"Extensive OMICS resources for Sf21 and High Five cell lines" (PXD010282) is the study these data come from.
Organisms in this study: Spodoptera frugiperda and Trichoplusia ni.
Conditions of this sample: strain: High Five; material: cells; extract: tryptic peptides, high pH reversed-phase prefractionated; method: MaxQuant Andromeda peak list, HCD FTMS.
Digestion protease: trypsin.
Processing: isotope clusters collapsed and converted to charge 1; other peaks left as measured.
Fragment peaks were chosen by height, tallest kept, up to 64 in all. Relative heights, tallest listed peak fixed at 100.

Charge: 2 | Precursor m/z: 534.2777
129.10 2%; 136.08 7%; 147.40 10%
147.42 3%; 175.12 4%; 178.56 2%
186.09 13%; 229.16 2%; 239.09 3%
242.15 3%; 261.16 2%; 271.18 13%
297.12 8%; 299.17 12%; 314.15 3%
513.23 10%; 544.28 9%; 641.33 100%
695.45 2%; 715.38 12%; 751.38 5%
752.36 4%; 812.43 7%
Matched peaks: 261.16 (y2), 544.28 (y5), 641.33 (y6), 186.09 (b3), 299.17 (b4), 129.10 (y1-18), 751.38 (y7-18), 752.36 (y7-17), 271.18 (a4), 242.15 (LQ internal)
Peptide candidates:
1) GGALQPPADNK	0.99
Calculated monoisotopic mass: 1066.5407 Da
Backbone bonds with an ion: 5 of 10
Protein's organism: Trichoplusia ni
Residues the ladder does not order: G1-A3, P7-D9, N10-K11